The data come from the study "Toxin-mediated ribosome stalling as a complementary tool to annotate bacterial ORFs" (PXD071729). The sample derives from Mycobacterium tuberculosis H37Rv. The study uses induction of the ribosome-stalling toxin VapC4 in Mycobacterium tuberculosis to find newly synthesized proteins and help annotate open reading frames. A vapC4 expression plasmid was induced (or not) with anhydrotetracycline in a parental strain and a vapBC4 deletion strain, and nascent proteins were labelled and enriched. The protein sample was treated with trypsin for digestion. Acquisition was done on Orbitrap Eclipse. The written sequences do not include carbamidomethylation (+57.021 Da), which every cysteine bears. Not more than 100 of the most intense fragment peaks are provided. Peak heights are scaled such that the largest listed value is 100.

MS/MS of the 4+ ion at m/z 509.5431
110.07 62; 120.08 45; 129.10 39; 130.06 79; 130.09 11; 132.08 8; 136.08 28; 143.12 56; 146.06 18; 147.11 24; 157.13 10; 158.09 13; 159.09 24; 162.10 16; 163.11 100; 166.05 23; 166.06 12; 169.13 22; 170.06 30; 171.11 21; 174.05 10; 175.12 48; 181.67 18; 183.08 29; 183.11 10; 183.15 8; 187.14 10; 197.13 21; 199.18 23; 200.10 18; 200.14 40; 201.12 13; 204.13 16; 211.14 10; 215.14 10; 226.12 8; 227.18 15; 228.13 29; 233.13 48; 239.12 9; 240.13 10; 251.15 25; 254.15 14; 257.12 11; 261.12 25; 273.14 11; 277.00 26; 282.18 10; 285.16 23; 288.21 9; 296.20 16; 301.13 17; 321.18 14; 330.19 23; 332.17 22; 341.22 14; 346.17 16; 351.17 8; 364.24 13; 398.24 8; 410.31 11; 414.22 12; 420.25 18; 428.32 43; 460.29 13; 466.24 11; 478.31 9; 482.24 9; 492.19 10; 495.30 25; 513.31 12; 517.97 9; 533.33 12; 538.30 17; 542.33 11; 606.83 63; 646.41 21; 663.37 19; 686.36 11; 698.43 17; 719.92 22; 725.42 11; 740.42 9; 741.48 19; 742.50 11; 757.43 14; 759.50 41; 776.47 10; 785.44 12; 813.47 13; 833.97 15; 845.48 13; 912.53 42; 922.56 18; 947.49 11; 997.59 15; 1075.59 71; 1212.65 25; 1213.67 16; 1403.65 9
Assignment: AQGINLIIHYVDRPGALGK - firm
Elemental formula: C92H151N27O25; Precursor mass error: +2.9 ppm; Precursor neutral mass: 2034.143 Da; Order not shown by the fragments: A1-Q2, I4-N5, P14-L17
Ion assignments:
imm(H): 110.07
y1-H2O: 129.10
y1-NH3: 130.09
imm(Y): 136.08
y1: 147.11
b2-NH3: 183.08
b2: 200.10
y2: 204.13
internal PGA: 226.12
b3-H2O: 239.12
b3: 257.12
internal GIN: 285.16
internal INL: 341.22
internal IIH: 364.24
internal GINL: 398.24
internal IHY: 414.22
b5-H2O: 466.24
y14³⁺: 517.97
y10²⁺: 538.30
y6: 542.33
y11²⁺: 606.83
y12²⁺: 663.37
y7: 698.43
y13²⁺: 719.92
y8: 813.47
y9: 912.53
y10: 1075.59
y11: 1212.65